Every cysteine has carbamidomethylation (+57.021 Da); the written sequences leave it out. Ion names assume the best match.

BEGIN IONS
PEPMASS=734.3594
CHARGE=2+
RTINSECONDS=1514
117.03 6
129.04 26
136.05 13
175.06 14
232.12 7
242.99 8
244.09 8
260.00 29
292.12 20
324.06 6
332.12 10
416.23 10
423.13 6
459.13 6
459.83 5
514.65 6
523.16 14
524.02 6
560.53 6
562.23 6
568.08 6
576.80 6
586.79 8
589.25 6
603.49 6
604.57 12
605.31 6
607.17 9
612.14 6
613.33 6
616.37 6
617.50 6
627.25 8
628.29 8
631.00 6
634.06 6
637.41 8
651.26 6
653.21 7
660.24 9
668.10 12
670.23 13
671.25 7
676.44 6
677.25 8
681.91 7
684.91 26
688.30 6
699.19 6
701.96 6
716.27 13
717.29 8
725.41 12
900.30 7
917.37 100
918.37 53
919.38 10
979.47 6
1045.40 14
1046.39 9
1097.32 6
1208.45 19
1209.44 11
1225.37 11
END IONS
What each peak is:
917.37 y7
918.37 y7 iso1
260.00 b2
684.91 y10(2+)
1208.45 y9
175.06 y1
1045.40 y8
523.16 a4 or y8(2+)
136.05 imm. Y
725.41 parent-H2O(2+)
604.57 y9(2+)
1209.44 y9 iso1
416.23 y3
660.24 y5
1046.39 y8 iso1
242.99 b2-NH3
900.30 y7-NH3
232.12 a2
459.13 y7(2+)
423.13 b3
Top candidate: VCYKPCEDLKR
Certainty: 0.99
Calculated monoisotopic mass: 1466.7010 Da
Error: +2.2 ppm
Measured neutral mass: 1466.704 Da

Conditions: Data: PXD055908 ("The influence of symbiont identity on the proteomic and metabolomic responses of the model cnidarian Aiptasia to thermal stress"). In terms of species, the sample is from Exaiptasia diaphana. Sample conditions: material: host tissue fraction (symbionts removed). Protease: trypsin. Tandem mass spectra were obtained on Orbitrap Fusion Lumos by means of HCD fragmentation. The fragment scans are low resolution (about ±0.5 m/z).